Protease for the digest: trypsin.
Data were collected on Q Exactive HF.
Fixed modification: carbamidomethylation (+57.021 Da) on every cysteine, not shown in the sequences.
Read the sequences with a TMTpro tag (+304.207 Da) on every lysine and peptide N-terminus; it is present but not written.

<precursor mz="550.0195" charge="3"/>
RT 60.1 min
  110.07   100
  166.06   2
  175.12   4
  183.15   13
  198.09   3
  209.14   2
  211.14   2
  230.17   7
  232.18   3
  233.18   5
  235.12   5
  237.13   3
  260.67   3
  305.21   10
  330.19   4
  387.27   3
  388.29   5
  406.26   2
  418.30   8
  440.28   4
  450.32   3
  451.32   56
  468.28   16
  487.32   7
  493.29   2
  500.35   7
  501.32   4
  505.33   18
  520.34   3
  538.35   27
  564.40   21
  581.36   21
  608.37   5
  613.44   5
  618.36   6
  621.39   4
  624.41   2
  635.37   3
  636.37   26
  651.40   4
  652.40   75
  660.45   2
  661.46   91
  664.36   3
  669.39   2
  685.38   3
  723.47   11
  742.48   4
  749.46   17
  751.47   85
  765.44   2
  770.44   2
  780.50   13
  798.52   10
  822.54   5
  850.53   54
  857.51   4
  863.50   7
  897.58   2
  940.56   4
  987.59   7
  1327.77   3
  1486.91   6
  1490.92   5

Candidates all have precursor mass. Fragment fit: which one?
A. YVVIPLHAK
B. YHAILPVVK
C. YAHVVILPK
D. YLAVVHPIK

Candidate D. Matched ions (b and y): 2 for A, 2 for B, 4 for C and 11 for D.

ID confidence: very strong
Matched peaks: y1 at 451.32 | y2 at 564.40 | y3 at 661.46 | y4 at 798.52 | y5 at 897.58 | b1 at 468.28 | b2 at 581.36 | b3 at 652.40 | b4 at 751.47 | b5 at 850.53 | b6 at 987.59 | y4-H2O at 780.50 | a1 at 440.28 | a3 at 624.41 | a4 at 723.47 | a5 at 822.54 | PI-CO internal at 183.15 | VH-CO internal at 209.14 | PI internal at 211.14 | HP internal at 235.12 | VH internal at 237.13 | imm H at 110.07 | tag ion at 305.21
Likely co-fragmented peptide: LSMINTM(ox)SK/3 at m/z 550.31, with b2 at 505.33 | y2 at 538.35 | b3 at 636.37 | y3 at 685.38 | b4 at 749.46 | b5 at 863.50